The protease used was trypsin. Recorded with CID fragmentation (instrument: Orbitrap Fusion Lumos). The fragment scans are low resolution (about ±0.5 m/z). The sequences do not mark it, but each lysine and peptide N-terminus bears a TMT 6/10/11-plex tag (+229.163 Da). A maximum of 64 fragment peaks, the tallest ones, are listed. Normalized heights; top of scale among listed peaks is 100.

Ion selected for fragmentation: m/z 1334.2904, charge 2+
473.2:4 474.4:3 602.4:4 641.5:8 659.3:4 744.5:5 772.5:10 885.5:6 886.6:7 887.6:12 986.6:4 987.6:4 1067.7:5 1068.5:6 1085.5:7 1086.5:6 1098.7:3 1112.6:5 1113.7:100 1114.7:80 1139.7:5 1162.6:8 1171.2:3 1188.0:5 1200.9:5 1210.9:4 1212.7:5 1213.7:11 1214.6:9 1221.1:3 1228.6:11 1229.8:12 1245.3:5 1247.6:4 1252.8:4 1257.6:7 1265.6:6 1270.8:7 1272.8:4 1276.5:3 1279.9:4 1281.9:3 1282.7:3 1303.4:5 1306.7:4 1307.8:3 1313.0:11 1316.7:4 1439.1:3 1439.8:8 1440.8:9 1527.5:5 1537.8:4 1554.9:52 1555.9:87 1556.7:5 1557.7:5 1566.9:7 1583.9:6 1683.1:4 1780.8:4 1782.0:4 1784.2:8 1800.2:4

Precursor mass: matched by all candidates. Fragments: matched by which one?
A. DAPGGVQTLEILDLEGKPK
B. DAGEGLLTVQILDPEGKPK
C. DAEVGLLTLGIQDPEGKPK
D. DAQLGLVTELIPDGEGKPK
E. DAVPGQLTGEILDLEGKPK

B, DAGEGLLTVQILDPEGKPK. A count of matched b and y ions gives 5 for A, 15 for B, 8 for C, 4 for D and 5 for E.

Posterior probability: 99%
Fragment ions:
473.2,b3
602.4,b4
659.3,b5
744.5,a6
772.5,b6
885.5,b7
887.6,y4
986.6,b8
1067.7,b9-H2O
1085.5,b9
1086.5,b9 13C
1113.7,y6
1114.7,y6 13C
1213.7,b10
1214.6,b10 13C
1228.6,y7
1439.8,b12
1440.8,b12 13C
1537.8,b13-NH3
1554.9,b13